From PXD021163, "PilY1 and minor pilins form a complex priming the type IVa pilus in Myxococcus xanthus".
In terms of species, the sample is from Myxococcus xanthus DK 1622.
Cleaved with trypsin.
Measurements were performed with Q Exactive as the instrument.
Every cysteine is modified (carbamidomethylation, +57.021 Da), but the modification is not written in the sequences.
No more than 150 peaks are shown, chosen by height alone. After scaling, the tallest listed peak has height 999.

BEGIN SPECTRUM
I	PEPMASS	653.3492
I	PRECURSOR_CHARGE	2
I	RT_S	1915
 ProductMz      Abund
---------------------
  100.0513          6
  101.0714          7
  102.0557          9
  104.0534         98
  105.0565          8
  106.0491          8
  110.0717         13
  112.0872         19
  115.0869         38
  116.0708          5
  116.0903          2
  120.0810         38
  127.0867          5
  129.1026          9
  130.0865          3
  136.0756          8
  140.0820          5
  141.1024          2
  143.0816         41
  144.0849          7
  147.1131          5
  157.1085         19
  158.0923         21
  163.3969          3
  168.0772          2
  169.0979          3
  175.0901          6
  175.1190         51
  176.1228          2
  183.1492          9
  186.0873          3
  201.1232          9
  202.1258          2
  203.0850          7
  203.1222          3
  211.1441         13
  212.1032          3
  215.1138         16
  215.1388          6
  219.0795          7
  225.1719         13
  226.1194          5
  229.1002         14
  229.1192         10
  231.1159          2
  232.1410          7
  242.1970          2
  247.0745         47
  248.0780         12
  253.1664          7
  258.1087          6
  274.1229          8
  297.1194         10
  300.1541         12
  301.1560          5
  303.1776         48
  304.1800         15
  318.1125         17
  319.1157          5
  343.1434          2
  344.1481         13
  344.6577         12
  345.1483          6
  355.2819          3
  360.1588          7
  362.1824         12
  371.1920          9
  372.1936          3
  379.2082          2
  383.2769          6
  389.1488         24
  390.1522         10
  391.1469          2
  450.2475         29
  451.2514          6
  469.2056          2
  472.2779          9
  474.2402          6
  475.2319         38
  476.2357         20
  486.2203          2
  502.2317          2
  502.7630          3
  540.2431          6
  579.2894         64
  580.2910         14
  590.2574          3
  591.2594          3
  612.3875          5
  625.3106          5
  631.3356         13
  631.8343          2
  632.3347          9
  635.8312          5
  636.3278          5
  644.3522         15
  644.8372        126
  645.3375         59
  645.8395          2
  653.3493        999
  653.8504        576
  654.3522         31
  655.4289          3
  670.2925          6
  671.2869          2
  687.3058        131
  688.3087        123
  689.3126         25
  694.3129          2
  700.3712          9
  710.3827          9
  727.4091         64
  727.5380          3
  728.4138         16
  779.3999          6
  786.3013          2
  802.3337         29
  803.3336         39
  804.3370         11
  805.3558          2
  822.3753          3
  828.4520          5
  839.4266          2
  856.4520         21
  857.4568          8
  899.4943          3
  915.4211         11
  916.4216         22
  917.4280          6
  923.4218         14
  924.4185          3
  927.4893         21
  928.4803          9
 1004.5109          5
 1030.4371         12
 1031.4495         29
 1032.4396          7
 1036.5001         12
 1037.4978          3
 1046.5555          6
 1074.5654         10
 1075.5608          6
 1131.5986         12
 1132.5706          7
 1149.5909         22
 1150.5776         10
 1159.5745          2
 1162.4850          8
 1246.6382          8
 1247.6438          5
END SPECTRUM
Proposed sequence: RLITQDEAFGR
Posterior probability: 99%
Chemical formula: C56H92N18O18; Intensity explained: 64%; Bond coverage: 10 of 10; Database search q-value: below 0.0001; Neutral mass: 1304.684 Da; Residues the ladder does not order: none
Identified fragments:
175.1190 → y1+
232.1410 → y2+
379.2082 → y3+
450.2475 → y4+
579.2894 → y5+
694.3129 → y6+
822.3753 → y7+
923.4218 → y8+
1036.5001 → y9+
1149.5909 → y10+
383.2769 → b3+
612.3875 → b5+
727.4091 → b6+
856.4520 → b7+
927.4893 → b8+
1074.5654 → b9+
157.1085 → y1-H2O+
158.0923 → y1-NH3+
215.1138 → y2-NH3+
362.1824 → y3-NH3+
805.3558 → y7-NH3+
1132.5706 → y10-NH3+
253.1664 → b2-NH3+
710.3827 → b6-NH3+
839.4266 → b7-NH3+
242.1970 → a2+
355.2819 → a3+
899.4943 → a8+
644.8372 → precursor-NH3++
653.3493 → precursor++
101.0714 → Q immonium
102.0557 → E immonium
112.0872 → R-NH3 immonium
120.0810 → F immonium
176.1228 → y1+ isotope
451.2514 → y4+ isotope
580.2910 → y5+ isotope
645.3375 → precursor-NH3++ isotope
645.8395 → precursor-NH3++ 2nd isotope
653.8504 → precursor++ isotope
654.3522 → precursor++ 2nd isotope
728.4138 → b6+ isotope
857.4568 → b7+ isotope
924.4185 → y8+ isotope
1037.4978 → y9+ isotope
1075.5608 → b9+ isotope
Further peaks fit a co-eluting peptide: AAMDLDPDGDGAR/2 at m/z 652.28, with b2+ 143.0816, b3+ 274.1229, y3+ 303.1776, b4+ 389.1488, b5+ 502.2317, y6+ 590.2574, y7+ 687.3058, y8+ 802.3337, y9+ 915.4211